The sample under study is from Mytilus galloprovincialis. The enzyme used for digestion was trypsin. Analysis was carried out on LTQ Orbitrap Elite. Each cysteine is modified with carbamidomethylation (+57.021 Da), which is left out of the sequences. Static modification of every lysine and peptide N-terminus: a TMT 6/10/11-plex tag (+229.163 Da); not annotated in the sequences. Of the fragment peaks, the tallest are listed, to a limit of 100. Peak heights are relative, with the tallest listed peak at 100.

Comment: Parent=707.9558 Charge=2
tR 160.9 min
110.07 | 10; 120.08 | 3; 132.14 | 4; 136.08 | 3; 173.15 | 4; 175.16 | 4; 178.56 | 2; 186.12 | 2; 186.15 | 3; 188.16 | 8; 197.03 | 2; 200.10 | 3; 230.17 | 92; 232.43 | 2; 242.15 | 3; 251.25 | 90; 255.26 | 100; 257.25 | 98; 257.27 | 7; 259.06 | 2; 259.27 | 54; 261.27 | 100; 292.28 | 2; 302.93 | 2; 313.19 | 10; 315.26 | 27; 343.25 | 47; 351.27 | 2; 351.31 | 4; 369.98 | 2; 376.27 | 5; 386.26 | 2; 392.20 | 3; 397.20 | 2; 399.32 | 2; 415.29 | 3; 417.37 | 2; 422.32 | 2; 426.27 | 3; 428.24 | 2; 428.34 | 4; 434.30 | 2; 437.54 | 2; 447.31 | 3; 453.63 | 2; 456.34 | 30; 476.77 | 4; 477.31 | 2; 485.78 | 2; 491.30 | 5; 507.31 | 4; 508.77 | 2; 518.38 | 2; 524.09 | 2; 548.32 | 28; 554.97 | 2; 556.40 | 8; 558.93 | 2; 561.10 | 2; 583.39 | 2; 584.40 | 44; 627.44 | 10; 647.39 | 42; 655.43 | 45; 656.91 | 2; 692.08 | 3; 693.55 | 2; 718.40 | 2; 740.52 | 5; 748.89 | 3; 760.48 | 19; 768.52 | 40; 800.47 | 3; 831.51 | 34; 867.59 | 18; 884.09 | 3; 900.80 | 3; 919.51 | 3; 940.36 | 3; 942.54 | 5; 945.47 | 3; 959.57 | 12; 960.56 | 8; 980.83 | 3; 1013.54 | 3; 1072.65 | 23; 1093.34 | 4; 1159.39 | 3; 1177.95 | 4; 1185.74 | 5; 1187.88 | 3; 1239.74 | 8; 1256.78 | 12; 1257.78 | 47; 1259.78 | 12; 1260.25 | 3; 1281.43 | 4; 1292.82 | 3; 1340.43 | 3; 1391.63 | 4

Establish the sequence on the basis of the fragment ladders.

A neutral mass of 1413.897 Da follows from the precursor at m/z 707.9558 with charge 2+.

Series: y; read from: C-terminus; start: water plus a proton (19.018):
y2 491.30: +472.28 = a gap, perhaps D + K(+229.16)
y3 548.32: +57.02 = G
y4 647.39: +99.07 = V
y5 760.48: +113.09 = L/I
y6 831.51: +71.03 = A
y7 959.57: +128.06 = Q
y8 1072.65: +113.08 = L/I
What is left from the last y ion to MH+: 342.25 = L/I with the terminal +229.16

b ions in order from the N-terminus, measured from a proton (1.007):
b1 343.25: +342.24 = L/I with the terminal +229.16
b2 456.34: +113.09 = L/I
b3 584.40: +128.06 = Q
b4 655.43: +71.03 = A
b5 768.52: +113.09 = L/I
b6 867.59: +99.07 = V
End of the b ladder to MH+ - H2O: 529.30 = an unassigned stretch

Reading, N- to C-terminus: LLQALVG<gap 472.28> (unresolved stretches are given as masses). Any L could be I.

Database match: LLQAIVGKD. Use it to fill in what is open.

- K[TMT6plex]D: calculated 472.285, observed 472.28
Calculated mass 1413.896 Da; observed 1413.897 Da.

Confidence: 0.99
Marked peaks: cleaved tag at 230.17, internal LQA at 313.19, a_1 at 315.26, b_1 at 343.25, internal LQAI at 426.27, a_2 at 428.34, b_2 at 456.34, y_2 at 491.30, y_3 at 548.32, a_3 at 556.40, b_3 at 584.40, a_4 at 627.44, y_4 at 647.39, b_4 at 655.43, a_5 at 740.52, y_5 at 760.48, b_5 at 768.52, y_6 at 831.51, b_6 at 867.59, y_7-NH3 at 942.54, y_7 at 959.57, y_8 at 1072.65